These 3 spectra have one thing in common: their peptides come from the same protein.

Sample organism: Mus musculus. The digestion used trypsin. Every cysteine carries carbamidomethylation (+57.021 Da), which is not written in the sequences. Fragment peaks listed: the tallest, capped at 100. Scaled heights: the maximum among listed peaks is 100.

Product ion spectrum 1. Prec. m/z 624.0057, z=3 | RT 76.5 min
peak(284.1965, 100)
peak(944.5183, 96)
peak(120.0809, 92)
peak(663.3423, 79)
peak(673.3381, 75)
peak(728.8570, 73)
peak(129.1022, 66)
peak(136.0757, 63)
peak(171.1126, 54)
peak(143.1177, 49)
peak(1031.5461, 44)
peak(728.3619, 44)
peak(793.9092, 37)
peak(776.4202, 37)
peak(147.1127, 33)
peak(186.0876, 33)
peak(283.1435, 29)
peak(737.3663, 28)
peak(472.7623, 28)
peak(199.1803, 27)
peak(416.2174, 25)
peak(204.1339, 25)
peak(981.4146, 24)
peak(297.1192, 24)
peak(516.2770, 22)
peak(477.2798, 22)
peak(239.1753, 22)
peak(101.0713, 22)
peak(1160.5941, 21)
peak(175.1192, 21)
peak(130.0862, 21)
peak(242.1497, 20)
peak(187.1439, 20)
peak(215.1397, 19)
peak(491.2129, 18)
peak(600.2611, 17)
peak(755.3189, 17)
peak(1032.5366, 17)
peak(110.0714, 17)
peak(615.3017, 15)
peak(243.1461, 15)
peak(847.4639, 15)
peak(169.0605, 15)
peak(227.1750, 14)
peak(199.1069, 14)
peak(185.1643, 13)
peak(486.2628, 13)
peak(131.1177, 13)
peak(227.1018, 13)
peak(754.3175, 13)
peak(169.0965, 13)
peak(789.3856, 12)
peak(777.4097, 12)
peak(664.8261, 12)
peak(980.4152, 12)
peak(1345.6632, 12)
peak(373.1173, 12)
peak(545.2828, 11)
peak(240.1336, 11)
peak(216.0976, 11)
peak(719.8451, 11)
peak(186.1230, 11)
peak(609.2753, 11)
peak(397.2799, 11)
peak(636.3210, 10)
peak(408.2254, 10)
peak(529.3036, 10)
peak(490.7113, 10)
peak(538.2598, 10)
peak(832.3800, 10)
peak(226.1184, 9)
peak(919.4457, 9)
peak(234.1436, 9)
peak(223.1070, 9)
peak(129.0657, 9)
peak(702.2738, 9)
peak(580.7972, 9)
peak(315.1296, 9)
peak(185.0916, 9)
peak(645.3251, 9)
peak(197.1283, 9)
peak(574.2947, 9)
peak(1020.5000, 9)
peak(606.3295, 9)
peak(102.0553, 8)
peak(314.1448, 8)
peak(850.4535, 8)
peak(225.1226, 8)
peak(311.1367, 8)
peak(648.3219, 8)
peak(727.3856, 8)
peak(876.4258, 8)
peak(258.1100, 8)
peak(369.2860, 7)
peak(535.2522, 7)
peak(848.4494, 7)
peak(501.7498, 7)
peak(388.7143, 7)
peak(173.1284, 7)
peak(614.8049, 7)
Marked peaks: 101.07 is Q immonium, 102.06 is E immonium, 129.10 is y1-18, 130.09 is y1-17, 143.12 is a2, 147.11 is y1, 169.10 is internal PA, 171.11 is b2, 185.09 is internal SP, 186.09 is internal QG, 199.18 is internal LL-28, 227.18 is internal LL, 242.15 is internal LQ, 258.11 is internal QE, 284.20 is b3, 297.12 is internal GQE-18, 314.14 is internal QGQ, 315.13 is internal GQE, 369.29 is a4, 388.71 is y7^2+, 397.28 is b4, 472.76 is y9^2+, 477.28 is y4, 516.28 is y10^2+, 580.80 is y11^2+, 636.32 is y12-17^2+, 645.33 is y6-18, 663.34 is y6, 664.83 is y13-17^2+, 673.34 is y13^2+, 728.36 is y14-18^2+, 728.86 is y14-17^2+, 737.37 is y14^2+, 776.42 is y7, 793.91 is y15^2+, 847.46 is y8, 850.45 is y16^2+, 944.52 is y9, 1031.55 is y10, 1160.59 is y11, 1345.66 is y13
Assignment: GLLLQGQESPALGESSRK
Probability: 99%

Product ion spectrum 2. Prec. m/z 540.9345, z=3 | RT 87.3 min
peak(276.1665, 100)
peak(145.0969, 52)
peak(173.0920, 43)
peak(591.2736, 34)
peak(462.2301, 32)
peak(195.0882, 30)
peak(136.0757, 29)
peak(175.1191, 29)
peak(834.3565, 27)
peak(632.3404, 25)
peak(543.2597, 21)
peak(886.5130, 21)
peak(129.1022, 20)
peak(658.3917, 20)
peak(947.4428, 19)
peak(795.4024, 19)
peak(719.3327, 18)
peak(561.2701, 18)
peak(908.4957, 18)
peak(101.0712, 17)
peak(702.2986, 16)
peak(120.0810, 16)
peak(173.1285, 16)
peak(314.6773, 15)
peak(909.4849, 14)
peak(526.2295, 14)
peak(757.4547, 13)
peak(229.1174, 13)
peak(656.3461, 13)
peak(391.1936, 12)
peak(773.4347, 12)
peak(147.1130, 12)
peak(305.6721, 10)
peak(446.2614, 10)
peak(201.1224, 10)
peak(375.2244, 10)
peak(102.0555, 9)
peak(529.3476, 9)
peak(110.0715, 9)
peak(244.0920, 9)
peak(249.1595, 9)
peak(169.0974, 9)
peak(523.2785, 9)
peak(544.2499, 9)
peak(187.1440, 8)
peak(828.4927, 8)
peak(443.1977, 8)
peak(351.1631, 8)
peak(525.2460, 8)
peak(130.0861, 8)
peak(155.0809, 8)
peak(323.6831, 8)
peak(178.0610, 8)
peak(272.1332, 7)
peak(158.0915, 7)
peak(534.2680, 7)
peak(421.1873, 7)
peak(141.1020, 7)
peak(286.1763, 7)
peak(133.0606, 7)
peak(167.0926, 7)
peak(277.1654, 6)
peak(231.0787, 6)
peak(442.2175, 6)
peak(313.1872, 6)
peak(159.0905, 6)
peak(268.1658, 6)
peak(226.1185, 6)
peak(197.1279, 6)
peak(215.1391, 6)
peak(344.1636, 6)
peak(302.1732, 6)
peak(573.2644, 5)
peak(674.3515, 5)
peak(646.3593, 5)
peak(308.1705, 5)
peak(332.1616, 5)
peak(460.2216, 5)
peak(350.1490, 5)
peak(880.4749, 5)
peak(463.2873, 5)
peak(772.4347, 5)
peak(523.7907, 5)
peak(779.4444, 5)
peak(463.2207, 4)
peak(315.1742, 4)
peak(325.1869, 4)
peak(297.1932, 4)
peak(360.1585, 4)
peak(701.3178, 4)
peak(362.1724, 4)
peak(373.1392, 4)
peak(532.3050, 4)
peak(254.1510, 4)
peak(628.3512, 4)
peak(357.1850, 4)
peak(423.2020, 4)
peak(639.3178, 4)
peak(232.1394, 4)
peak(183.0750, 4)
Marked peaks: 101.07 is a1, 102.06 is E immonium, 158.09 is y1-17, 175.12 is y1, 183.08 is b2-17, 276.17 is y2, 313.19 is b3, 332.16 is internal AIM(+15.99), 344.16 is internal IM(+15.99)T-18, 351.16 is y6-18^2+, 362.17 is internal IM(+15.99)T, 391.19 is y3, 443.20 is b4-17, 460.22 is b4, 462.23 is y4, 543.26 is b5-18, 561.27 is b5, 573.26 is y5-18, 591.27 is y5, 646.36 is a6, 656.35 is b6-18, 674.35 is b6, 701.32 is y6-18, 702.30 is y6-17, 719.33 is y6, 834.36 is y7, 947.44 is y8
Assignment: QAIM(+15.99)TILDQEADTR
Probability: 99%

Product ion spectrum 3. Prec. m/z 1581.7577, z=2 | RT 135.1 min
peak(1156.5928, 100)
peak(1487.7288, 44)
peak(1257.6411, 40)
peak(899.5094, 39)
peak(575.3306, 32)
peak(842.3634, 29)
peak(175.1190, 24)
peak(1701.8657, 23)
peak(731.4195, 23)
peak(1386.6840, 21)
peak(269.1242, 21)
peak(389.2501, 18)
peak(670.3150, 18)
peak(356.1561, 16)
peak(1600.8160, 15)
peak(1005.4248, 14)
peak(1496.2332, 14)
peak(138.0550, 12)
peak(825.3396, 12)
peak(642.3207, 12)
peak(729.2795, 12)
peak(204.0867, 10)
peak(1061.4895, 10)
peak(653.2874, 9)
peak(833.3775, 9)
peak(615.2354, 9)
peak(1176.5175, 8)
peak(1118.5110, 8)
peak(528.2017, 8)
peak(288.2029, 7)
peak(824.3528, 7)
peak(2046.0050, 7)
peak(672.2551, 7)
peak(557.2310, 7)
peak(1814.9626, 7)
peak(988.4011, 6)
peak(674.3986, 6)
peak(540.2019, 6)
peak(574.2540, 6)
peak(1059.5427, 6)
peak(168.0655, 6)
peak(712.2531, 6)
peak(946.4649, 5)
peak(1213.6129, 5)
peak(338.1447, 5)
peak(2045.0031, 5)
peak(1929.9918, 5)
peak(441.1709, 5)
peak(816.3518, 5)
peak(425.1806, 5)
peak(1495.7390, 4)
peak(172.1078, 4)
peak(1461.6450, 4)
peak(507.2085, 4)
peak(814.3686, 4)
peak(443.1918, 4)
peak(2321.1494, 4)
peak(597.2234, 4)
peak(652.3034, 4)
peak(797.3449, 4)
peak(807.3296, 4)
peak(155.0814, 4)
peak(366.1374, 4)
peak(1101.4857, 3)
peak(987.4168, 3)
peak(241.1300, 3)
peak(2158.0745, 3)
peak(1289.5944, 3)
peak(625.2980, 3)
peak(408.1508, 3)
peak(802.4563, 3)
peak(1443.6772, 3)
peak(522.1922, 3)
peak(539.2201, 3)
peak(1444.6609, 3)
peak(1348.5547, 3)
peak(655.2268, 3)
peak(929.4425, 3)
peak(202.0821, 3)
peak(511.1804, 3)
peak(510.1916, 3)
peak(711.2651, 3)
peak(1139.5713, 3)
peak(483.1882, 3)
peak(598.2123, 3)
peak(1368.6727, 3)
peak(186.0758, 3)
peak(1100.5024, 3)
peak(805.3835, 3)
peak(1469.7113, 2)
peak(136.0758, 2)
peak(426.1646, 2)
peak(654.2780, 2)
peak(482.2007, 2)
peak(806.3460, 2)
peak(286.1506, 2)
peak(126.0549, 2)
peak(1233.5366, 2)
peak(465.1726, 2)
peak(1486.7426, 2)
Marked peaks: 136.08 is Y immonium, 155.08 is internal PG, 175.12 is y1, 202.08 is internal NS, 269.12 is internal PGN, 288.20 is y2, 356.16 is internal PGNS, 389.25 is y3, 441.17 is b5, 443.19 is internal PGNSS, 507.21 is internal YLDD, 510.19 is b6-18, 511.18 is b6-17, 528.20 is b6, 575.33 is y4, 597.22 is b7-18, 598.21 is b7-17, 615.24 is b7, 655.23 is b8-17, 672.26 is b8, 674.40 is y5, 711.27 is b9-18, 712.25 is b9-17, 729.28 is b9, 731.42 is y6, 802.46 is y7, 814.37 is a10, 824.35 is b10-18, 825.34 is b10-17, 842.36 is b10, 899.51 is y8, 987.42 is b11-18, 988.40 is b11-17, 1005.42 is b11, 1059.54 is y9, 1100.50 is b12-18, 1101.49 is b12-17, 1118.51 is b12, 1139.57 is y10-17, 1156.59 is y10, 1233.54 is b13, 1257.64 is y11, 1348.55 is b14, 1368.67 is y12-18, 1386.68 is y12, 1461.65 is b15, 1469.71 is y13-18, 1487.73 is y13, 1495.74 is y28^2+, 1496.23 is y28^2+ isotope, 1600.82 is y14, 1701.87 is y15, 2045.00 is y18, 2046.01 is y18 isotope, 2158.07 is y19, 2321.15 is y20
Assignment: GDPGNSSGGIYLDDITLTETPCPAGVWTIR
Probability: 99%

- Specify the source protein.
  Meprin A subunit alpha (Mep1a, P28825).

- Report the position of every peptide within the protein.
  GDPGNSSGGIYLDDITLTETPCPAGVWTIR (409-438), QAIMTILDQEADTR (506-519), GLLLQGQESPALGESSRK (616-633).

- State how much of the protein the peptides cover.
  Residues covered: 62; residues in the protein: 747; coverage: 8%.